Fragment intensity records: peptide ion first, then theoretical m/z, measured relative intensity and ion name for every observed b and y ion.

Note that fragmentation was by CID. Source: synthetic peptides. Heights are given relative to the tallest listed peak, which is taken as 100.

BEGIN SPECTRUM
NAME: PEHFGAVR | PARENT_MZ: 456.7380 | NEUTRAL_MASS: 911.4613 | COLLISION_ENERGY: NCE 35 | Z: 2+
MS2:
> m/z 175.1190 intensiteit 5 y1
> m/z 227.1026 intensiteit 7 b2
> m/z 274.1874 intensiteit 1 y2
> m/z 284.6294 intensiteit 4 b5++
> m/z 343.6903 intensiteit 100 y6++
> m/z 345.2245 intensiteit 3 y3
> m/z 364.1616 intensiteit 10 b3
> m/z 402.2459 intensiteit 23 y4
> m/z 408.2116 intensiteit 7 y7++
> m/z 511.2299 intensiteit 7 b4
> m/z 549.3143 intensiteit 33 y5
> m/z 568.2514 intensiteit 1 b5
> m/z 639.2885 intensiteit 1 b6
> m/z 686.3733 intensiteit 31 y6
> m/z 738.3569 intensiteit 3 b7
> m/z 815.4158 intensiteit 3 y7
END SPECTRUM

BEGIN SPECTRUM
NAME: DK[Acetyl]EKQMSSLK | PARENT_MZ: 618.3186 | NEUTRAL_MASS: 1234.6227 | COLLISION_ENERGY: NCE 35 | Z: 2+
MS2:
> m/z 260.1969 intensiteit 6 y2
> m/z 286.1397 intensiteit 18 b2
> m/z 347.2289 intensiteit 10 y3
> m/z 401.6918 intensiteit 2 b6++
> m/z 415.1823 intensiteit 26 b3
> m/z 434.2609 intensiteit 13 y4
> m/z 475.7524 intensiteit 4 y8++
> m/z 488.7238 intensiteit 1 b8++
> m/z 543.2773 intensiteit 7 b4
> m/z 545.2659 intensiteit 3 b9++
> m/z 560.8052 intensiteit 100 y9++
> m/z 565.3014 intensiteit 24 y5
> m/z 671.3359 intensiteit 12 b5
> m/z 693.3600 intensiteit 33 y6
> m/z 802.3763 intensiteit 10 b6
> m/z 821.4550 intensiteit 42 y7
> m/z 889.4084 intensiteit 6 b7
> m/z 950.4976 intensiteit 46 y8
> m/z 976.4404 intensiteit 13 b8
> m/z 1089.5245 intensiteit 19 b9
END SPECTRUM

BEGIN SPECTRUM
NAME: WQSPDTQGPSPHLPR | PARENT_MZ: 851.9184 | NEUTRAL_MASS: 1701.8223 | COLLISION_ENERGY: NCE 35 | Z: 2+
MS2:
> m/z 272.1717 intensiteit 21 y2
> m/z 315.1452 intensiteit 12 b2
> m/z 385.2558 intensiteit 18 y3
> m/z 402.1772 intensiteit 12 b3
> m/z 430.7405 intensiteit 2 y8++
> m/z 494.7698 intensiteit 1 y9++
> m/z 499.2299 intensiteit 1 b4
> m/z 522.3147 intensiteit 5 y4
> m/z 545.2936 intensiteit 11 y10++
> m/z 602.8071 intensiteit 3 y11++
> m/z 614.2569 intensiteit 11 b5
> m/z 619.3674 intensiteit 30 y5
> m/z 651.3335 intensiteit 27 y12++
> m/z 659.7942 intensiteit 2 b12++
> m/z 694.8495 intensiteit 100 y13++
> m/z 706.3995 intensiteit 6 y6
> m/z 715.3046 intensiteit 3 b6
> m/z 716.3362 intensiteit 2 b13++
> m/z 758.8788 intensiteit 7 y14++
> m/z 764.8626 intensiteit 2 b14++
> m/z 803.4523 intensiteit 23 y7
> m/z 843.3632 intensiteit 65 b7
> m/z 860.4737 intensiteit 49 y8
> m/z 900.3846 intensiteit 3 b8
> m/z 988.5323 intensiteit 11 y9
> m/z 997.4374 intensiteit 1 b9
> m/z 1084.4694 intensiteit 7 b10
> m/z 1089.5800 intensiteit 52 y10
> m/z 1181.5222 intensiteit 1 b11
> m/z 1204.6069 intensiteit 4 y11
> m/z 1301.6597 intensiteit 54 y12
> m/z 1318.5811 intensiteit 17 b12
> m/z 1388.6917 intensiteit 48 y13
> m/z 1431.6652 intensiteit 45 b13
> m/z 1528.7179 intensiteit 2 b14
END SPECTRUM

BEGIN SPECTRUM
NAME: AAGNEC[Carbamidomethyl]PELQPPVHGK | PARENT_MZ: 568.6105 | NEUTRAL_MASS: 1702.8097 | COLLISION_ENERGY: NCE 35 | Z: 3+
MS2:
> m/z 204.1343 intensiteit 2 y2
> m/z 269.1608 intensiteit 2 y5++
> m/z 314.1459 intensiteit 2 b4
> m/z 317.6872 intensiteit 30 y6++
> m/z 341.1932 intensiteit 3 y3
> m/z 381.7165 intensiteit 2 y7++
> m/z 438.2585 intensiteit 5 y8++
> m/z 440.2616 intensiteit 3 y4
> m/z 443.1885 intensiteit 11 b5
> m/z 502.7798 intensiteit 3 y9++
> m/z 537.3143 intensiteit 12 y5
> m/z 551.3062 intensiteit 27 y10++
> m/z 603.2191 intensiteit 8 b6
> m/z 631.3215 intensiteit 34 y11++
> m/z 634.3671 intensiteit 75 y6
> m/z 695.8428 intensiteit 17 y12++
> m/z 700.2719 intensiteit 1 b7
> m/z 750.8486 intensiteit 4 b14++
> m/z 752.8643 intensiteit 6 y13++
> m/z 762.4257 intensiteit 5 y7
> m/z 779.3594 intensiteit 1 b15++
> m/z 781.3750 intensiteit 100 y14++
> m/z 816.8936 intensiteit 5 y15++
> m/z 829.3145 intensiteit 21 b8
> m/z 875.5098 intensiteit 3 y8
> m/z 942.3986 intensiteit 6 b9
> m/z 1070.4572 intensiteit 7 b10
END SPECTRUM

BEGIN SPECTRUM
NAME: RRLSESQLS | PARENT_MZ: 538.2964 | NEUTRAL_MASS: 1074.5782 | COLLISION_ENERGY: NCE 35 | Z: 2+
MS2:
> m/z 219.1339 intensiteit 5 y2
> m/z 257.1664 intensiteit 3 b4++
> m/z 313.2095 intensiteit 8 b2
> m/z 321.6877 intensiteit 31 b5++
> m/z 347.1925 intensiteit 4 y3
> m/z 365.2037 intensiteit 9 b6++
> m/z 426.2935 intensiteit 3 b3
> m/z 429.2330 intensiteit 86 b7++
> m/z 434.2245 intensiteit 4 y4
> m/z 460.2458 intensiteit 2 y8++
> m/z 485.7751 intensiteit 100 b8++
> m/z 513.3256 intensiteit 4 b4
> m/z 642.3682 intensiteit 7 b5
> m/z 729.4002 intensiteit 4 b6
> m/z 763.3832 intensiteit 2 y7
> m/z 857.4588 intensiteit 13 b7
> m/z 919.4843 intensiteit 2 y8
END SPECTRUM

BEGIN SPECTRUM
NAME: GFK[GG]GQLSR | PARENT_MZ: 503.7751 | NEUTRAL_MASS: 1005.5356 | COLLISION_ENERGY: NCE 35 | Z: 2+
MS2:
> m/z 175.1190 intensiteit 9 y1
> m/z 205.0972 intensiteit 2 b2
> m/z 252.6319 intensiteit 2 b4++
> m/z 262.1510 intensiteit 20 y2
> m/z 316.6612 intensiteit 1 b5++
> m/z 373.2032 intensiteit 10 b6++
> m/z 375.2350 intensiteit 16 y3
> m/z 401.7301 intensiteit 73 y6++
> m/z 416.7192 intensiteit 3 b7++
> m/z 447.2350 intensiteit 100 b3
> m/z 475.2643 intensiteit 18 y7++
> m/z 560.3151 intensiteit 92 y5
> m/z 632.3151 intensiteit 9 b5
> m/z 745.3992 intensiteit 12 b6
> m/z 802.4530 intensiteit 9 y6
> m/z 832.4312 intensiteit 7 b7
END SPECTRUM